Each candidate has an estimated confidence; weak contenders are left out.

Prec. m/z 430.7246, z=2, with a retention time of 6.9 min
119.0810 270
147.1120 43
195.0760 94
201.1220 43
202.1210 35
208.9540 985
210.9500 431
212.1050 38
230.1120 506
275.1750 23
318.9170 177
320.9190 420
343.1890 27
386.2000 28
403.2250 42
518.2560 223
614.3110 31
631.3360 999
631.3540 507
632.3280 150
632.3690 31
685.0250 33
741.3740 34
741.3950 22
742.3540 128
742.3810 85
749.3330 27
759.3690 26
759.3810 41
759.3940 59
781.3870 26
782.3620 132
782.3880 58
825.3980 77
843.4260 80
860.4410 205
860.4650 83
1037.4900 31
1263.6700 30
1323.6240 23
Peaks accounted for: 147.1120 y1 | 230.1120 b2 | 386.2000 y3-NH3 | 403.2250 y3 | 518.2560 y4 | 614.3110 y5-NH3 | 631.3360 y5 | 759.3940 y6 | 860.4410 precursor
Assignment: TQLDQQK (prob. 99%)
Theoretical neutral mass: 859.4399 Da
Error: -6.2 ppm
Intensity explained: 34%
Backbone bonds with an ion: 5 of 6
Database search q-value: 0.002
Residues whose order the peaks leave open: none

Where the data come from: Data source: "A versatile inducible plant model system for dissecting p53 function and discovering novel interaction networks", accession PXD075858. Sample organism: Arabidopsis thaliana. Conditions of this sample: genotype: XVE:p53 transgenic (inducible human p53); material: root culture; time: 24 h; medium: liquid Gamborg B5; extract: anti-p53 immunoprecipitation. Digestion was done with trypsin. Recorded on TripleTOF 6600.